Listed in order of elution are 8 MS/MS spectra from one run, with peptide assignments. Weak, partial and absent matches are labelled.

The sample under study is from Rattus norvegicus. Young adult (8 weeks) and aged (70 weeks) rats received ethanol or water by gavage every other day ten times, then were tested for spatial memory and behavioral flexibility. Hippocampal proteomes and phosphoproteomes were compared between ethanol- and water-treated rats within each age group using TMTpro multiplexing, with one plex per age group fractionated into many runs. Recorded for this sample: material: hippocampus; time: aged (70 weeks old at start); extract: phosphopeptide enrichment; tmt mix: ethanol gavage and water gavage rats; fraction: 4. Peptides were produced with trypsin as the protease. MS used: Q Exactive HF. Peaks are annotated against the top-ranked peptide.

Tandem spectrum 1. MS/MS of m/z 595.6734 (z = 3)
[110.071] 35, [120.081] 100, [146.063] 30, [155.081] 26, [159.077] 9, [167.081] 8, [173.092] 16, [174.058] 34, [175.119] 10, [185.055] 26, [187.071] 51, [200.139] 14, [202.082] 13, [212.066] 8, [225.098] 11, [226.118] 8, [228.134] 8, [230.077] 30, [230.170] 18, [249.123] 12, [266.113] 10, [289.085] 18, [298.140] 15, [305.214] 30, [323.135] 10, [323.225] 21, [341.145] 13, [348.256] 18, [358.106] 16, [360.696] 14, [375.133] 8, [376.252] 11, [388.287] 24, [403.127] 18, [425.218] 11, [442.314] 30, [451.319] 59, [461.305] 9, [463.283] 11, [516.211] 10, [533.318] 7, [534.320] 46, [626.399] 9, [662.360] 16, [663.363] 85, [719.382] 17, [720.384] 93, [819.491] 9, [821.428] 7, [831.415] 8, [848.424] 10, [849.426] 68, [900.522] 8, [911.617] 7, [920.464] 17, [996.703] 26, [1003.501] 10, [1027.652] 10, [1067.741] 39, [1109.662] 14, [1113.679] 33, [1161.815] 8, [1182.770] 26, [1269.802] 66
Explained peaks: y1+ +K(+304.21) (451.319) | y2++ +K(+304.21) (442.314) | y3+ +L (996.703) | y4+ +A (1067.741) | y5+ +D (1182.770) | y6+ +S (1269.802) | b1+ +(+42.01)-M (174.058) | b2+ +D (289.085) | b3+ +N (403.127) | b4+ +L (516.211) | y6-H2O++ (626.399) | a1+ (146.063) | a3+ (375.133) | whole tag (305.214)
Interpretation: (+42.01)-MDNLSDALK(+304.21)K(+304.21)
Match confidence: 0.99
Modifications: acetylation on the N-terminus, a TMTpro tag on K9 and a TMTpro tag on K10
Backbone bonds with an ion: 9 of 9
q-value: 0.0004
From protein: Rap1 GTPase-GDP dissociation stimulator 1 (Rap1gds1, A0A0G2K1D2)
Taxon: Rattus norvegicus

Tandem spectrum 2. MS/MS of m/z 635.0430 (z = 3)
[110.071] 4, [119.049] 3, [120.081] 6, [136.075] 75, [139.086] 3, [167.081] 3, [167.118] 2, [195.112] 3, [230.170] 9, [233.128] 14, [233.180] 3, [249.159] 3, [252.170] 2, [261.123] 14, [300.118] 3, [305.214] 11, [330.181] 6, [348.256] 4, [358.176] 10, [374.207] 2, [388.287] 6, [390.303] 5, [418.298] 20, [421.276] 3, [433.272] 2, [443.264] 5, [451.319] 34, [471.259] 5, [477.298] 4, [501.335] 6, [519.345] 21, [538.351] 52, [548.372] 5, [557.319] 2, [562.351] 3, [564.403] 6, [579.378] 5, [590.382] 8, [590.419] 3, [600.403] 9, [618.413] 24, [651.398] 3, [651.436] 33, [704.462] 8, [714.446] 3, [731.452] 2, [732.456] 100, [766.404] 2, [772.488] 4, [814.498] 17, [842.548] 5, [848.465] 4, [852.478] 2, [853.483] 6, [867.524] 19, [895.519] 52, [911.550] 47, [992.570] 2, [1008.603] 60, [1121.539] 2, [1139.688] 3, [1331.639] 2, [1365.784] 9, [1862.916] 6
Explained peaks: y1+ +K(+304.21) (451.319) | y2+ +S (538.351) | y3+ +I (651.436) | y4+ +Y (814.498) | y5+ +P (911.550) | y6+ +P (1008.603) | b1+ +(+304.21)-I (418.298) | b2+ +T (519.345) | b3+ +V (618.413) | b4+ +N (732.456) | b5+ +Y (895.519) | b6+ +P (992.570) | b2-H2O+ (501.335) | b3-H2O+ (600.403) | b4-H2O+ (714.446) | a1+ (390.303) | a3+ (590.419) | a4+ (704.462) | a5+ (867.524) | int PP-CO (167.118) | int PP (195.112) | int YP-CO (233.128) | int YP (261.123) | int YPP (358.176) | int PYI (374.207) | int PPYI (471.259) | Y immonium (136.075) | whole tag (305.214)
Interpretation: (+304.21)-ITVNYPPYISK(+304.21)
Match confidence: 0.99
Modifications: a TMTpro tag on the N-terminus and a TMTpro tag on K11
Backbone bonds with an ion: 10 of 10
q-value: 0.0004
From protein: Opioid-binding protein/cell adhesion molecule (Opcml, P32736)
Taxon: Rattus norvegicus

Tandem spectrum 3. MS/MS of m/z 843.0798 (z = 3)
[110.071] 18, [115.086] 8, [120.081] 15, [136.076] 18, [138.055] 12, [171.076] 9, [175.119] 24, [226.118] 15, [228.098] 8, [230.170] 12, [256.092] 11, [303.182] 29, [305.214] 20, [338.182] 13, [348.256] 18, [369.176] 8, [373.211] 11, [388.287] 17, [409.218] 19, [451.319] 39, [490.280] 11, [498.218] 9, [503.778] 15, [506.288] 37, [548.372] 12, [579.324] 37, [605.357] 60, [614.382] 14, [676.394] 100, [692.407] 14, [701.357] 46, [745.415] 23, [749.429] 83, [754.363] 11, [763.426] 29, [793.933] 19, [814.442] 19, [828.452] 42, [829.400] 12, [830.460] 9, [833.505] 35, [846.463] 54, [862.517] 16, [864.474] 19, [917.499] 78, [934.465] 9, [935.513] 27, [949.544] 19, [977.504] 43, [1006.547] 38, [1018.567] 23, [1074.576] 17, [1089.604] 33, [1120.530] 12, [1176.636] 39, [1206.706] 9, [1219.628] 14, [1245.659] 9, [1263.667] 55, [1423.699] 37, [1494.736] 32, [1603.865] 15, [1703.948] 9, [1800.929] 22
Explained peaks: y1+ +R (175.119) | y2+ +Y (338.182) | y3+ +A (409.218) | y5+ +GL (579.324) | y6+ +L (692.407) | y7+ +G (749.429) | y8+ +L (862.517) | y9+ +S (949.544) | b2+ +(+304.21)-SN (506.288) | b3+ +V (605.357) | b4+ +A (676.394) | b5+ +S (763.426) | b6+ +T (864.474) | b7+ +A (935.513) | b8+ +A (1006.547) | y10-H3PO4+ (1018.567) | y11-H3PO4+ (1089.604) | y12-H3PO4+ (1176.636) | y13-H3PO4+ (1263.667) | y14-H3PO4+ (1423.699) | y15-H3PO4+ (1494.736) | b5-H2O+ (745.415) | b6-H2O+ (846.463) | b7-H2O+ (917.499) | Y immonium (136.076) | whole tag (305.214)
Interpretation: (+304.21)-SNVASTAAC(+57.02)SSAS(+79.97)SLGLGLAYR
Match confidence: 0.90
Lower-ranked matches: (+304.21)-SNVASTAAC(+57.02)SSASS(+79.97)LGLGLAYR, 0.05
Modifications: a TMTpro tag on the N-terminus, carbamidomethylation on C9 and phosphorylation on S13
Backbone bonds with an ion: 15 of 21
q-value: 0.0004
From protein: Alpha-internexin (Ina, P23565)
Taxon: Rattus norvegicus

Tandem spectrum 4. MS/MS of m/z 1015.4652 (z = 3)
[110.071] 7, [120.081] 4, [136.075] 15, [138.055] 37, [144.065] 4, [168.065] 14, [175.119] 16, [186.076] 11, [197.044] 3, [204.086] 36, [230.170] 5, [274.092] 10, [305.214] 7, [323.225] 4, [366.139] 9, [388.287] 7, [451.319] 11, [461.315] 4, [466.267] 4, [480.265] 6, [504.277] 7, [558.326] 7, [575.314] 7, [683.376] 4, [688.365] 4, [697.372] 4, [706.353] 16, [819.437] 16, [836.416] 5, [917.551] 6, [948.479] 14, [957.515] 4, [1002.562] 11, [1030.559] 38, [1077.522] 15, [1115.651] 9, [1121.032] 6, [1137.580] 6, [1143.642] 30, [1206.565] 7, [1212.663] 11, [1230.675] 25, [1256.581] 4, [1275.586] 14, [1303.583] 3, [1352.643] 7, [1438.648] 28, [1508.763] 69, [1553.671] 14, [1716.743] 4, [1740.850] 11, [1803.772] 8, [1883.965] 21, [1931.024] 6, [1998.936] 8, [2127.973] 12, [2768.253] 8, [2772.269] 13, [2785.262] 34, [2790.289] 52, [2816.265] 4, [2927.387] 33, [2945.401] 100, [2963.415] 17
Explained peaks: y1+ +R (175.119) | y4+ +SIE (504.277) | y5+ +A (575.314) | y6+ +M (706.353) | y7+ +L (819.437) | y8+ +E (948.479) | y9+ +E (1077.522) | y10+ +E (1206.565) | b1+ +(+304.21)-R (461.315) | b6++ (480.265) | b7+ +A (1030.559) | b8+ +I (1143.642) | b9+ +S (1230.675) | b10++ +Y (697.372) | b11+ +D (1508.763) | b12++ +Y (836.416) | y11-H3PO4+ (1275.586) | y12-H3PO4+ (1438.648) | y13-H3PO4+ (1553.671) | y14-H3PO4+ (1716.743) | y15-H3PO4+ (1803.772) | b9-H2O+ (1212.663) | b10-H2O++ (688.365) | b13-H3PO4+ (1740.850) | b15-H3PO4+ (1998.936) | b16-H3PO4+ (2127.973) | b17-H3PO4++ (1121.032) | a7+ (1002.562) | a8+ (1115.651) | Y immonium (136.075) | whole tag (305.214)
Interpretation: (+304.21)-RPEGQSAISYDYS(+79.97)EEELMASIER
Match confidence: 0.99
Modifications: a TMTpro tag on the N-terminus and phosphorylation on S13
Backbone bonds with an ion: 16 of 22
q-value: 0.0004
From protein: RCG62287 (Cys1, A6HAY0)
Taxon: Rattus norvegicus

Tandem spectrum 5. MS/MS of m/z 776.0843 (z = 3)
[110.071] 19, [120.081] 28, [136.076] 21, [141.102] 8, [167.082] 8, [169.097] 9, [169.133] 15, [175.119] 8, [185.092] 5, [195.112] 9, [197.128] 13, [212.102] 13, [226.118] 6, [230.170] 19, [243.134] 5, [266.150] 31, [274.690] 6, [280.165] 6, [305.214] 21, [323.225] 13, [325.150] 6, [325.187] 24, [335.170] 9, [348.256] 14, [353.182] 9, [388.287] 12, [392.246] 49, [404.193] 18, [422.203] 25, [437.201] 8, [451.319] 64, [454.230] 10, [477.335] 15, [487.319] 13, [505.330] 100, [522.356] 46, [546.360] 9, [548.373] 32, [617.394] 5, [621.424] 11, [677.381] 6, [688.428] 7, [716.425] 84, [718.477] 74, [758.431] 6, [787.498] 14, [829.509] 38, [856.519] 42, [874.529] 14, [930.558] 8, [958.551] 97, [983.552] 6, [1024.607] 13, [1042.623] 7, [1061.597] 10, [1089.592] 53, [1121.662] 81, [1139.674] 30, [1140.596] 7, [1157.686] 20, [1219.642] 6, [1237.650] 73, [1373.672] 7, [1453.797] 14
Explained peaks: y1+ +K(+304.21) (451.319) | y2+ +A (522.356) | y3+ +V (621.424) | y4+ +P (718.477) | y8+ (1140.596) | y9+ +P (1237.650) | b1+ +(+304.21)-S (392.246) | b2+ +I (505.330) | b4+ +PN (716.425) | b5+ +L (829.509) | b6+ +E (958.551) | b7+ +M (1089.592) | y5-H3PO4+ (787.498) | y6-H3PO4+ (874.529) | y8-H3PO4+ (1042.623) | y9-H3PO4+ (1139.674) | y9-H2O+ (1219.642) | b2-H2O+ (487.319) | a2+ (477.335) | a4+ (688.428) | a6+ (930.558) | a7+ (1061.597) | int PA-CO (141.102) | int PA (169.097) | int PV-CO (169.133) | int PP (195.112) | int PV (197.128) | int PN (212.102) | int LE (243.134) | int PPA (266.150) | int IPN (325.187) | int PPAS (353.182) | int PNLE (454.230) | whole tag (305.214)
Interpretation: (+304.21)-SIPNLEMPPASS(+79.97)PVAK(+304.21)
Match confidence: 0.95
Modifications: a TMTpro tag on the N-terminus, phosphorylation on S12 and a TMTpro tag on K16
Backbone bonds with an ion: 11 of 15
From protein: Similar to KIAA1217 (Predicted), isoform CRA_b (RGD1563437_predicted, A6JMB2)
Taxon: Rattus norvegicus

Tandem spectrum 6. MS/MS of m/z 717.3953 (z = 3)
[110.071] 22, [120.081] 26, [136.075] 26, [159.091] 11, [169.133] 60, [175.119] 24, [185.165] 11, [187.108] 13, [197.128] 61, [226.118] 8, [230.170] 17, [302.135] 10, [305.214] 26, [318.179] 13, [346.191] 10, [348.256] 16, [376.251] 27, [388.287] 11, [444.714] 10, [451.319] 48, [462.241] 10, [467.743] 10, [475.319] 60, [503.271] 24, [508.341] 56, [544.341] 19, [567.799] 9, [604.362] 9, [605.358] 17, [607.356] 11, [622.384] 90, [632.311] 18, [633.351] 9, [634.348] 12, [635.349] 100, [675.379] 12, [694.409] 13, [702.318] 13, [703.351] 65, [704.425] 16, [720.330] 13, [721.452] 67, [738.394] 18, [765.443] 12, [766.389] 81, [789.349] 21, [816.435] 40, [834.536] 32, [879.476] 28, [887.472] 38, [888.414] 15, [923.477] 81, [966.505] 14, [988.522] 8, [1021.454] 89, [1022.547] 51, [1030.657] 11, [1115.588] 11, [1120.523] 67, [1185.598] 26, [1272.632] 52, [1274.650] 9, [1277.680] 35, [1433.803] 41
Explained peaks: y1+ +K(+304.21) (451.319) | y2+ +G (508.341) | y3+ +N (622.384) | y4+ +V (721.452) | y5+ +I (834.536) | y7+ +PV (1030.657) | b3+ +(+304.21)-S(+79.97)FT (720.330) | b6+ +SVD (1021.454) | b7+ +V (1120.523) | y3-NH3+ (605.358) | y4-NH3+ (704.425) | b3-H2O+ (702.318) | b4-H2O+ (789.349) | b5-H2O+ (888.414) | b6-H3PO4+ (923.477) | b7-H3PO4+ (1022.547) | int SVD (302.135) | F immonium (120.081) | whole tag (305.214)
Interpretation: (+304.21)-S(+79.97)FTSVDVPVIVNGK(+304.21)
Match confidence: 0.90
Lower-ranked matches: (+304.21)-SFT(+79.97)SVDVPVIVNGK(+304.21), 0.05
Modifications: a TMTpro tag on the N-terminus, phosphorylation on S1 and a TMTpro tag on K14
Backbone bonds with an ion: 8 of 13
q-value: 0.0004
From protein: Gamma-adducin (Add3, Q62847)
Taxon: Rattus norvegicus

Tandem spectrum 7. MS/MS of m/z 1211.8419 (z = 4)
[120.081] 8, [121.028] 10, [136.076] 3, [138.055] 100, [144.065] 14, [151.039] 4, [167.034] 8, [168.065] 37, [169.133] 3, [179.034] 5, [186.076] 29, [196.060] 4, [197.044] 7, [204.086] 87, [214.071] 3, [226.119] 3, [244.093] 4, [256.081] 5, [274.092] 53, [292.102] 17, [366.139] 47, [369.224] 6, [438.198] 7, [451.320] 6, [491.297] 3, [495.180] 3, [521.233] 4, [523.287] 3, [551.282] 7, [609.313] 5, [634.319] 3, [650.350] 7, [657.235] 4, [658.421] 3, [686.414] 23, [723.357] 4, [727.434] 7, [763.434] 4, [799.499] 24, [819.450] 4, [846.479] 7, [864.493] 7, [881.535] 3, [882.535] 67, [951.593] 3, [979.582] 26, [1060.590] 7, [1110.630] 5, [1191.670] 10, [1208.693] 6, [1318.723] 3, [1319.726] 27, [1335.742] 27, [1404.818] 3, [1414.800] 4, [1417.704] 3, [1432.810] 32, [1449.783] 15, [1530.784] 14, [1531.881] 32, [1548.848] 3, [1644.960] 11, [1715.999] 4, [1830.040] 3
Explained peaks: y7+ (727.434) | y8+ +H (864.493) | y10+ +FV (1110.630) | y12+ +PQ (1335.742) | y13+ +N (1449.783) | y14+ +V (1548.848) | b4+ (686.414) | b5+ +L (799.499) | b10+ (1417.704) | b11+ +L (1530.784) | y8-H2O+ (846.479) | y12-NH3+ (1318.723) | b6-H3PO4+ (882.535) | b7-H3PO4+ (979.582) | b9-H3PO4+ (1191.670) | b10-H3PO4+ (1319.726) | b11-H3PO4+ (1432.810) | b12-H3PO4+ (1531.881) | b13-H3PO4+ (1644.960) | b14-H3PO4+ (1715.999) | b15-H3PO4+ (1830.040) | a4+ (658.421) | int QP (226.119) | int DQ (244.093) | int PPDQ (438.198) | int PPDQL (551.282) | int PQFVH (609.313) | int PPDQLV (650.350) | F immonium (120.081) | Y immonium (136.076)
Interpretation: (+304.21)-GQPVLT(+79.97)PPDQLVIANIDQSDFEGFSY(+79.97)VNPQFVHPILQSAV
Match confidence: 0.40
Lower-ranked matches: (+304.21)-GQPVLT(+79.97)PPDQLVIANIDQS(+79.97)DFEGFSYVNPQFVHPILQSAV, 0.25; (+304.21)-GQPVLT(+79.97)PPDQLVIANIDQSDFEGFS(+79.97)YVNPQFVHPILQSAV, 0.25
From protein: Protein kinase C alpha type (Prkca, P05696)
Taxon: Rattus norvegicus

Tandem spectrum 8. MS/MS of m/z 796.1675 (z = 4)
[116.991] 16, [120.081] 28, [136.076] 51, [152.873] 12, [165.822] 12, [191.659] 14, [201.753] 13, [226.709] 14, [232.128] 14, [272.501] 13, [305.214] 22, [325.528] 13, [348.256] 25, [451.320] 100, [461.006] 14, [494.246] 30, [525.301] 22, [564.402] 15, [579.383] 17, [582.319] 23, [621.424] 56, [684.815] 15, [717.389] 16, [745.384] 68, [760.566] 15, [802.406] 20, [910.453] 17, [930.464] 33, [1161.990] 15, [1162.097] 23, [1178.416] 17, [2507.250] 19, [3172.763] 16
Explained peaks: y1+ +K(+304.21) (451.320) | y2+ +I (564.402) | y3+ +G (621.424) | b2+ +(+304.21)-GY (525.301) | b3+ +G (582.319) | b4+ +Y (745.384) | b5+ +G (802.406) | b6+ +Q (930.464) | a4+ (717.389) | Y immonium (136.076) | whole tag (305.214)
Interpretation: (+304.21)-GYGYGQGAGTLSMDK(+304.21)GES(+79.97)LGIK(+304.21)
Match confidence: 0.40
Lower-ranked matches: (+304.21)-GYGYGQGAGTLS(+79.97)MDK(+304.21)GESLGIK(+304.21), 0.30; (+304.21)-GYGYGQGAGT(+79.97)LSMDK(+304.21)GESLGIK(+304.21), 0.20
From protein: Cysteine and glycine-rich protein 1 (Csrp1, P47875)
Taxon: Rattus norvegicus